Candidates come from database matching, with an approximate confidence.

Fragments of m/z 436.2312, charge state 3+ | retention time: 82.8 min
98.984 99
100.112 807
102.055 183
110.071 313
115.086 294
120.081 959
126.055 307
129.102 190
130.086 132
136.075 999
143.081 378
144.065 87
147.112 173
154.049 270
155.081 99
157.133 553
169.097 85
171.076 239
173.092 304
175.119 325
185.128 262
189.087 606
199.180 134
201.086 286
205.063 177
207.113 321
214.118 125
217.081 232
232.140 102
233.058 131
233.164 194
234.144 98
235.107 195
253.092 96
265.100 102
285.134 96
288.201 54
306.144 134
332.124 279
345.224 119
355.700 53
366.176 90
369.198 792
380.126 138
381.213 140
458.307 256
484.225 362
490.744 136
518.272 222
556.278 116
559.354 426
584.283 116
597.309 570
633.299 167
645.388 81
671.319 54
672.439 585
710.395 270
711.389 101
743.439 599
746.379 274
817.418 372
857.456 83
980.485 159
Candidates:
* LAAAYALDHFSK 99%
Modifications: none; Mass error: +0.0 ppm; Intensity explained: 33%; Bond coverage: 9 of 11; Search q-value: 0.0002; Organism: Mus musculus; Neutral mass: 1305.672 Da
Peak identities: 147.11 y1, 234.14 y2, 381.21 y3, 518.27 y4, 633.30 y5, 746.38 y6, 817.42 y7, 980.49 y8, 490.74 y8++, 185.13 b2, 129.10 y1-H2O, 130.09 y1-NH3, 157.13 a2, 214.12 internal AAA, 306.14 internal AAY, 366.18 internal LDH, 110.07 Imm-H, 120.08 Imm-F, 136.08 Imm-Y

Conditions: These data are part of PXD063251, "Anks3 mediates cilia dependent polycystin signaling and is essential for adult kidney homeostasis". The sample was taken from Mus musculus. The study asks how Anks3 mediates cilia-dependent polycystin signaling in the kidney. Anks3 was immunoprecipitated from primary kidney cell cultures of an inducible Pkd1 conditional mouse line, with (Pkd1 knockout) or without (wild type) in vitro doxycycline induction, three mice each. The Anks3 interactors and phosphorylation changes were compared by label-free proteomics. Sample details: strain: Pkd1 flox/flox; Pax8rtTA; TetOCre; material: primary kidney cell culture; extract: anti-Anks3 immunoprecipitate, 75 kDa gel band. The protease used was trypsin. Spectra from Q Exactive Plus.